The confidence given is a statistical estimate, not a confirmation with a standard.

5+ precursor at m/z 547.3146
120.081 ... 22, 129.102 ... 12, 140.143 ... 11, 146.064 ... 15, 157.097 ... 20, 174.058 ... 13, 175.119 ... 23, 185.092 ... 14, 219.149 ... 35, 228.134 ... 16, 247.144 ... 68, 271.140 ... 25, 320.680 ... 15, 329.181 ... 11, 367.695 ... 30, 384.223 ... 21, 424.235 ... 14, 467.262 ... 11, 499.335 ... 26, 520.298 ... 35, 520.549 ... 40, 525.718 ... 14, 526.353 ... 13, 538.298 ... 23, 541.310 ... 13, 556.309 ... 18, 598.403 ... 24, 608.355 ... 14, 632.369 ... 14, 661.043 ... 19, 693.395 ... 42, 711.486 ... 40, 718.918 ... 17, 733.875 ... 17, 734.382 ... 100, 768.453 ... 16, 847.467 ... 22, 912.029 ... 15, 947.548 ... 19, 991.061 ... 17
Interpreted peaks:
- y1 +R, 175.12
- y5^2+, 320.68
- y9^2+, 541.31
- y11^2+ +IK(gg), 718.92
- y12^2+ +V, 768.45
- y15^2+ +SSL, 912.03
- y15^3+, 608.36
- y16^2+ +A, 947.55
- y17^2+ +S, 991.06
- y17^3+, 661.04
- y18^3+ +P, 693.40
- b6, 556.31
- b6-18, 538.30
- internal-AVAS, 329.18
Sequence: QAVASVVPSASSLVIK(gg)ALKEPPRDR
Match confidence: 0.80
Runners-up: QAVASVVPSASSLVIKALK(gg)EPPRDR (confidence 0.10)
Neutral mass: 2731.537 Da

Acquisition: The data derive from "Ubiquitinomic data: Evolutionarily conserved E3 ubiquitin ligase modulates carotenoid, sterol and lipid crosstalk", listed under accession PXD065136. This sample is of Phaffia rhodozyma origin. Sample details: strain: CBS 6938; material: cells; time: 12 h culture; extract: K-ε-GG ubiquitin remnant peptide enrichment. The proteins underwent trypsin digestion. Precursors were fragmented using HCD; instrument: Q Exactive HF-X.